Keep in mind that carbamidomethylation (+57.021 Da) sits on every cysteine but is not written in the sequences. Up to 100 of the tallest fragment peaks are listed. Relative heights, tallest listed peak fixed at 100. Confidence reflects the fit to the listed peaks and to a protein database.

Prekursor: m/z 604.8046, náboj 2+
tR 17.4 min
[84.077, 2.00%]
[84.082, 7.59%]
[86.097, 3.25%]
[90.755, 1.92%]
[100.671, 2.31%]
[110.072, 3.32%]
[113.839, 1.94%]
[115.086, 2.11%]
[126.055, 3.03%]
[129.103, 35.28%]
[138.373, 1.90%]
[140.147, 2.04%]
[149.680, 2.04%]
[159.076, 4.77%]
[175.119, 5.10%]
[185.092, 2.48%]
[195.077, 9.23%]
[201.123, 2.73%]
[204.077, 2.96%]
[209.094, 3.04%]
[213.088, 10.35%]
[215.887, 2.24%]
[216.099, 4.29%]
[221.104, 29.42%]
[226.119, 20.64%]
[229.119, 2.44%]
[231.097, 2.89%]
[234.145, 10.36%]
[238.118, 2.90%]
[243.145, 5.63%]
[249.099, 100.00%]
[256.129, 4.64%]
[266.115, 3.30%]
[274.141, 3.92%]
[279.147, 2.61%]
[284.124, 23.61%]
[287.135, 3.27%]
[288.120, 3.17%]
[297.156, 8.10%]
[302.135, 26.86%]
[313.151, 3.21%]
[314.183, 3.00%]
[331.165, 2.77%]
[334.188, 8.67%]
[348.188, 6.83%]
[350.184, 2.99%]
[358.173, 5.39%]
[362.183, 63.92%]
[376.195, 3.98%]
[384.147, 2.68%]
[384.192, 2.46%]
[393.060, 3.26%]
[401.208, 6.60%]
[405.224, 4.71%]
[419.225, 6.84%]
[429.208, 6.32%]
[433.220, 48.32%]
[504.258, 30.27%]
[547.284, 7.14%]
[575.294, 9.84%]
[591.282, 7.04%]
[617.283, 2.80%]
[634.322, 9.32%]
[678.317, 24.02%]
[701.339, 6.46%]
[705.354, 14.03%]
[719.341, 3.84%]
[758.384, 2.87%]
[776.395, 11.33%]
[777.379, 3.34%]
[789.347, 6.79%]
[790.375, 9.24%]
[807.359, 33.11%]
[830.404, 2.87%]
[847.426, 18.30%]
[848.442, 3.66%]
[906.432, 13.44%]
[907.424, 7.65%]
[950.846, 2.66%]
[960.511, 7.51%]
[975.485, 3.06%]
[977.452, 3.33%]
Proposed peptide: [-17.0265]-QHLAAASGAANKS, 99%
Formula: C50H81N17O18; Backbone bonds with an ion: 10 of 12; Protein: Casein kinase II subunit alpha (MDCFG202_LOCUS496246, A0A2H3HQ37); Position in protein: 328-340; Protein's organism: Gibberella zeae; Neutral mass: 1207.595 Da; Residues whose order the peaks leave open: Q1-H2, K12-S13
Ion assignments: 249.099 [b2], 362.183 [b3], 433.220 [b4], 504.258 [b5], 221.104 [a2], 847.426 [y10], 705.354 [y8], 776.395 [y9], 234.145 [y2], 575.294 [b6], 634.322 [y7], 334.188 [a3], 84.082 [K-NH3 immonium], 960.511 [y11], 547.284 [y6], 419.225 [y4], 348.188 [y3], 701.339 [b8-H2O], 243.145 [int(NK)], 159.076 [int(AS)], 405.224 [a4], 216.099 [int(ASG)], 719.341 [b8], 110.072 [H immonium], 287.135 [int(AASG)], 86.097 [L/I immonium], 314.183 [int(ANK)], 758.384 [y9-H2O], 830.404 [y10-NH3], 331.165 [y3-NH3], 279.147 [b6-H2O^2]

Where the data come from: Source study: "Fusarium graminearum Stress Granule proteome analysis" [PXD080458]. The sample under study is from Fusarium graminearum. Experimental condition: extract: stress granule-enriched fraction. The peptides come from proteins digested with trypsin. These spectra were measured on Q Exactive.